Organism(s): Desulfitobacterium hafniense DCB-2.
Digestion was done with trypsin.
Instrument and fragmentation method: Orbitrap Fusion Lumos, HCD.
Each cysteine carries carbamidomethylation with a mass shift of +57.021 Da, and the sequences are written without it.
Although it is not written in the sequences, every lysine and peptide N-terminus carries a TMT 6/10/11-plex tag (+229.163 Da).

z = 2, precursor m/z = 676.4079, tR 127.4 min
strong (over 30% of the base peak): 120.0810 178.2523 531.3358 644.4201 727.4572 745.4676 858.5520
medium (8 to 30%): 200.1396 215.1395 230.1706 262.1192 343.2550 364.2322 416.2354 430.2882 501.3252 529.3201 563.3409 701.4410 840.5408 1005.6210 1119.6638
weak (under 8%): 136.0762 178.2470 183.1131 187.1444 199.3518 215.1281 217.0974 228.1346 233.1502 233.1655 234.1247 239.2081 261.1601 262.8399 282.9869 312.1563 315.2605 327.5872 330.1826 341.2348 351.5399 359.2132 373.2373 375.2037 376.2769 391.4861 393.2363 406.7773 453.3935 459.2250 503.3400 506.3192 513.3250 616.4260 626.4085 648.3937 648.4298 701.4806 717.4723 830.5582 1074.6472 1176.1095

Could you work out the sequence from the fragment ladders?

The precursor ion at m/z 676.4079 carries charge 2+, so its neutral mass is 1350.801 Da.

In the b series, reading runs from the N-terminus and begins at a proton (1.007):
b1 343.2550: +342.2477 = L/I with the terminal +229.16
b2 430.2882: +87.0332 = S
b3 531.3358: +101.0476 = T
b4 644.4201: +113.0843 = L/I
b5 745.4676: +101.0475 = T
b6 858.5520: +113.0844 = L/I
b7 1005.6210: +147.0690 = F
b8 1119.6638: +114.0428 = N
Interval from the last b ion to the full peptide (MH+ less H2O): 214.13 = a gap (could be L/I + T, in either order)

Sequence with mass gaps: LSTLTLFN{214.13}. Mass does not tell L from I, so L stands for either.

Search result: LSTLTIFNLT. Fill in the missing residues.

214.13 = LT (calculated 214.132)
Peptide mass: 1350.796 Da (calculated).

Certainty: very high, 99%
Fragment annotation: 233.15 (y2); 343.26 (b1); 430.29 (b2); 531.34 (b3); 644.42 (b4); 745.47 (b5); 858.55 (b6); 1005.62 (b7); 1119.66 (b8); 215.14 (y2-H2O); 513.33 (b3-H2O); 626.41 (b4-H2O); 727.46 (b5-H2O); 840.54 (b6-H2O); 315.26 (a1); 503.34 (a3); 616.43 (a4); 717.47 (a5); 830.56 (a6); 200.14 (internal NL-CO); 228.13 (internal NL); 233.17 (internal IF-CO); 234.12 (internal FN-CO); 261.16 (internal IF); 262.12 (internal FN); 375.20 (internal IFN); 120.08 (imm(F)); 230.17 (cleaved tag)